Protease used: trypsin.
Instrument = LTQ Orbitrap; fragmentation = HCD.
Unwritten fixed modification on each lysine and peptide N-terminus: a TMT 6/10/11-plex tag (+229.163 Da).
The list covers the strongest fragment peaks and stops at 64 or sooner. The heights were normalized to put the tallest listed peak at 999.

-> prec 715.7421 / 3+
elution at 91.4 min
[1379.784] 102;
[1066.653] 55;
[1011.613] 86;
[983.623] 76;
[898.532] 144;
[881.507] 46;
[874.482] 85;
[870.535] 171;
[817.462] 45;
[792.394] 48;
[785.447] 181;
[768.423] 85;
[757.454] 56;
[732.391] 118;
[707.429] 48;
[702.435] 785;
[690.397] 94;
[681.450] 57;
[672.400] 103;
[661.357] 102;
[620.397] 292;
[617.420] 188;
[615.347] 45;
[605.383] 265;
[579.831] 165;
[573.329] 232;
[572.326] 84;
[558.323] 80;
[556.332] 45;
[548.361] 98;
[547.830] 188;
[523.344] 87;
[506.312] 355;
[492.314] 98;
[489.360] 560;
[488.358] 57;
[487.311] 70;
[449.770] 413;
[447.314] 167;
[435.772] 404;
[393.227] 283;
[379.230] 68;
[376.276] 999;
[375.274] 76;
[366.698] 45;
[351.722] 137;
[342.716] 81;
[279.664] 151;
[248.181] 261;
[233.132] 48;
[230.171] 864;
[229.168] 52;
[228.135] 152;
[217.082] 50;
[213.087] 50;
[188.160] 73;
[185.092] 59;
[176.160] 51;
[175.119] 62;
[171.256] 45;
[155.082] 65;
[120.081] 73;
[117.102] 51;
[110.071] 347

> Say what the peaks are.
int. PG at 155.082; int. DP-CO at 185.092; int. DP at 213.087; int. IN at 228.135; whole tag at 230.171; b3++ at 279.664; y5-H2O++ at 342.716; y5++ at 351.722; y1+ at 376.276; b5++ at 393.227; y2+ at 447.314; b6++ at 449.770; b7++ at 506.312; y3+ at 548.361; b3+ at 558.323; b8++ at 579.831; y4+ at 605.383; y10-H2O++ at 615.347; y5+ at 702.435; a5+ at 757.454; b5-NH3+ at 768.423; b5+ at 785.447; y6+ at 817.462; a6+ at 870.535; y7+ at 874.482; b6-NH3+ at 881.507; b6+ at 898.532; a7+ at 983.623; b7+ at 1011.613; b11-CH4SO+ at 1379.784

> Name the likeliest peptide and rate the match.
{"RGDINLLM(+15.99)LGDPGTAK": 0.99}

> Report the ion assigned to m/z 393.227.
m/z 393.227 represents b5++, namely the first 5 residues (RGDIN), charge 2+.